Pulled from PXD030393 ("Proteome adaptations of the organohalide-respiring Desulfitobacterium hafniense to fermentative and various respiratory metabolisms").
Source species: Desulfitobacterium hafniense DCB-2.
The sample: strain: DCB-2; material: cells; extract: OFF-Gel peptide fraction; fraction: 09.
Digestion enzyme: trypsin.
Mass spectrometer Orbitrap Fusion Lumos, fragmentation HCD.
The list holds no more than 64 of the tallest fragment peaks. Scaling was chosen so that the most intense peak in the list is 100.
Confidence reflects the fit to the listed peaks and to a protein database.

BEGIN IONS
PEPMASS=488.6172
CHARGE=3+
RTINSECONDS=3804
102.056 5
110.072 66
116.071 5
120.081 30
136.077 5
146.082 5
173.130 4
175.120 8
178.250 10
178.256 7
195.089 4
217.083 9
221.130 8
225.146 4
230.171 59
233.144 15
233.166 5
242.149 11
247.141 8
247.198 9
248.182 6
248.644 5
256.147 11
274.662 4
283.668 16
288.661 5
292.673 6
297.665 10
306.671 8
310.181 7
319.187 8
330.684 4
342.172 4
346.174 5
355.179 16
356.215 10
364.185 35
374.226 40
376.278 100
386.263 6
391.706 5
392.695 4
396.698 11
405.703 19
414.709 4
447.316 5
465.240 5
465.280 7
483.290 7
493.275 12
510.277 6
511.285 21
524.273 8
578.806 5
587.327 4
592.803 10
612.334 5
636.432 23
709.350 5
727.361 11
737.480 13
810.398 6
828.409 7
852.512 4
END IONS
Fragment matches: none made
Top hit: unassigned
Neutral mass: 1462.830 Da